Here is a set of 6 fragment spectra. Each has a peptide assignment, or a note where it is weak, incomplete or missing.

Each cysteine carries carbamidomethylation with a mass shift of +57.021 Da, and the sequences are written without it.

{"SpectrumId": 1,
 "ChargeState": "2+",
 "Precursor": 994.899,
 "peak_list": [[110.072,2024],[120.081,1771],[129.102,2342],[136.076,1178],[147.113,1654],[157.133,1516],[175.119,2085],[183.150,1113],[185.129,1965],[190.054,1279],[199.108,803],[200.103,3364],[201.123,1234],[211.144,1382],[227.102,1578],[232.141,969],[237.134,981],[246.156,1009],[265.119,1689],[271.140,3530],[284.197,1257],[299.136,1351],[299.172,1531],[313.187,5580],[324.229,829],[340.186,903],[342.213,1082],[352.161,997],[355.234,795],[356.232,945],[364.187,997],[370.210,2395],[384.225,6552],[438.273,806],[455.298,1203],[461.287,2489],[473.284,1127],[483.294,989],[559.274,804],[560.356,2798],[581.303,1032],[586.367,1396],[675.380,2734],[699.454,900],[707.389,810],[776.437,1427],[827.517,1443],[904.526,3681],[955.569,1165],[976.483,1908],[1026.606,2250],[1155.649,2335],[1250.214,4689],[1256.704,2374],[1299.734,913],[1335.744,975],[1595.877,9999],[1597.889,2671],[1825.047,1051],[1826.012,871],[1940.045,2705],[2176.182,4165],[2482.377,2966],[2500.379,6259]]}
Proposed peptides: no reliable match

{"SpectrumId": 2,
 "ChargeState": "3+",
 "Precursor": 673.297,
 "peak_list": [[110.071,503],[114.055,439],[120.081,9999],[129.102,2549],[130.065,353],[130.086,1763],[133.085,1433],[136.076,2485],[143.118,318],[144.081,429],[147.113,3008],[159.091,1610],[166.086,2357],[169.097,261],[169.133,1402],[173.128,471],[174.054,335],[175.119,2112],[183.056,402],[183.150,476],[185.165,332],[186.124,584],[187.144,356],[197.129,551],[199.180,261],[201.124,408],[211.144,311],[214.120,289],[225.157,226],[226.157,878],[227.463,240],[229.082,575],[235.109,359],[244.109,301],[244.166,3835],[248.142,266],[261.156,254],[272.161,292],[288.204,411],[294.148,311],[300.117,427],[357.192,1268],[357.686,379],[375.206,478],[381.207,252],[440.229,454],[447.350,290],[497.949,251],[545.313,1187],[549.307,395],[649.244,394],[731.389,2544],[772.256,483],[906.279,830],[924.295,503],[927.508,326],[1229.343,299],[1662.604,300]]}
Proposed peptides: no reliable match

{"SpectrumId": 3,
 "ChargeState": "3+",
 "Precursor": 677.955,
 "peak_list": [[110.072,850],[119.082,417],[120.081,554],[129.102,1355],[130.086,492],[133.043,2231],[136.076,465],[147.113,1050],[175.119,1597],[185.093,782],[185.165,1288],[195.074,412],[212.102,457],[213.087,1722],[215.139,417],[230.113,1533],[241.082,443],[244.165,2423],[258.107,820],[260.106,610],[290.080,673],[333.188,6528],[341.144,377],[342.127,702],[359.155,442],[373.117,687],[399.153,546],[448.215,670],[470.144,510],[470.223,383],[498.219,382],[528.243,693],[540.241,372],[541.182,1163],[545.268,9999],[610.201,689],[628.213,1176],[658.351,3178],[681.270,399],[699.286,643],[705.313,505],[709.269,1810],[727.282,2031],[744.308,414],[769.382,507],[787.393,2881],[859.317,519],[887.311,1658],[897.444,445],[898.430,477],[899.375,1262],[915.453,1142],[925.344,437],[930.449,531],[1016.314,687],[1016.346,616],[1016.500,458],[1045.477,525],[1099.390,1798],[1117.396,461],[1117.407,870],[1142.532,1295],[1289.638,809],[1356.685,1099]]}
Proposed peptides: no peptide assigned

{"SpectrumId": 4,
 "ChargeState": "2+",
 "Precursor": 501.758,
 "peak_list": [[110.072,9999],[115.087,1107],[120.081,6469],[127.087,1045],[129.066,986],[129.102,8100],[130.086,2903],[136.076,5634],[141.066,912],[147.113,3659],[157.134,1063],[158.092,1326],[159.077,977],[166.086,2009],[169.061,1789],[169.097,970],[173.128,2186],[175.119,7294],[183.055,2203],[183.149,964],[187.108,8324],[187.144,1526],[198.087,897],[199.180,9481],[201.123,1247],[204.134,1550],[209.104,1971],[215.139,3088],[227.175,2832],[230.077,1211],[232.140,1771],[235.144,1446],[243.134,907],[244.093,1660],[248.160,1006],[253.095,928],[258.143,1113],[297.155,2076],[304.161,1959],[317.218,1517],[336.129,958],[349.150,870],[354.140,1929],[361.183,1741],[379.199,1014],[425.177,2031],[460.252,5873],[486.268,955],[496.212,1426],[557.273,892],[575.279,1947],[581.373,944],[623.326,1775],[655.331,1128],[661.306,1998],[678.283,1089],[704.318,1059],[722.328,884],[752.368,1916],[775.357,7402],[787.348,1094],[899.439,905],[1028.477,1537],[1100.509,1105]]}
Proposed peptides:
1) IEDNVDIGK, probability 55%
2) something else, probability 45%
Marked peaks:
  147.113 y1
  204.134 y2
  317.218 y3
  243.134 b2
  129.102 y1-18
  130.086 y1-17
  187.108 y2-17
  215.139 a2

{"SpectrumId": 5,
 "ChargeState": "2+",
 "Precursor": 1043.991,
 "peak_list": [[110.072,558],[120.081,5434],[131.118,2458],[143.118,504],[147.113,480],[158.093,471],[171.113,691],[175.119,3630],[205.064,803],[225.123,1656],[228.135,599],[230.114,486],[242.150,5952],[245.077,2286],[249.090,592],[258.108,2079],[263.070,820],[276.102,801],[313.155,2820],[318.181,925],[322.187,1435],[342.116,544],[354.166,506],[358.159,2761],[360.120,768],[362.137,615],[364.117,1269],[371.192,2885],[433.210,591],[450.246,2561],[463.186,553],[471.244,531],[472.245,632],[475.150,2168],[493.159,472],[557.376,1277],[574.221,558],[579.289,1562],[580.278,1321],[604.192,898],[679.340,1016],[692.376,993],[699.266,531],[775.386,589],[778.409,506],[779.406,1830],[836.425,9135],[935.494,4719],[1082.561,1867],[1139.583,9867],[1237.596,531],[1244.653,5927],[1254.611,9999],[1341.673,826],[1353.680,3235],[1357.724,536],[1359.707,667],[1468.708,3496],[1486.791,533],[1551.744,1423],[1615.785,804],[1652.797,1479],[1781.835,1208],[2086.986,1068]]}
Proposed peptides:
1) LQEDTM(+15.99)CKM(+15.99)AVLGRGSMK, probability 30%
2) LQEDTM(+15.99)CKMAVLGRGSM(+15.99)K, probability 10%
3) something else, probability 60%
Too few site-determining ions to place the modification firmly.
Marked peaks for the leading candidate:
  147.113 y1
  1353.680 y12
  242.150 b2
  371.192 b3
  1652.797 y15-64
  1781.835 y16-64
  225.123 b2-17
  354.166 b3-17
  2086.986 prec

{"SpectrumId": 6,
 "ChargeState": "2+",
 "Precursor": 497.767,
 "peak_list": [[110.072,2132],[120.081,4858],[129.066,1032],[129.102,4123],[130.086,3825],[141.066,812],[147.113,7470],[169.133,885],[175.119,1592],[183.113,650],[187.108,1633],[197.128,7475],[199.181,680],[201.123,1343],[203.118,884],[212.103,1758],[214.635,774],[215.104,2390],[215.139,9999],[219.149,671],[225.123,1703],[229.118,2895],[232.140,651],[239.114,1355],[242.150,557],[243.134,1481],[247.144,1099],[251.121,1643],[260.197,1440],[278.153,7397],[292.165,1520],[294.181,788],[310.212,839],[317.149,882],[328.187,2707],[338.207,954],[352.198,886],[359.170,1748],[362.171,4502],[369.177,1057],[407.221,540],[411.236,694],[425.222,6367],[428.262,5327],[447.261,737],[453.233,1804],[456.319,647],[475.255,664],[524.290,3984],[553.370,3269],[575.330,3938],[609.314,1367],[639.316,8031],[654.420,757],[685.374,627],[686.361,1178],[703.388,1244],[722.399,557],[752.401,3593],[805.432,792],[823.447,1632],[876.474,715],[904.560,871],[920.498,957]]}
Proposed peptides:
1) ELIDVFMK, probability 98%
Marked peaks:
  147.113 y1
  278.153 y2
  425.222 y3
  524.290 y4
  639.316 y5
  752.401 y6
  243.134 b2
  129.102 y1-18
  130.086 y1-17
  225.123 b2-18
  338.207 b3-18
  453.233 b4-18
  215.139 a2
  187.108 DV-28 internal
  201.123 ID-28 internal
  215.104 DV internal
  219.149 VF-28 internal
  229.118 ID internal
  247.144 VF internal
  328.187 IDV internal
  362.171 DVF internal
  475.255 IDVF internal
  120.081 imm F

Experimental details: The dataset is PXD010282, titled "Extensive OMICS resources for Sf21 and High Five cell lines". The study covers Spodoptera frugiperda and Trichoplusia ni. The proteins underwent trypsin digestion. Peaks come from MaxQuant's processed lists, in which most multiply charged fragments are given as 1+.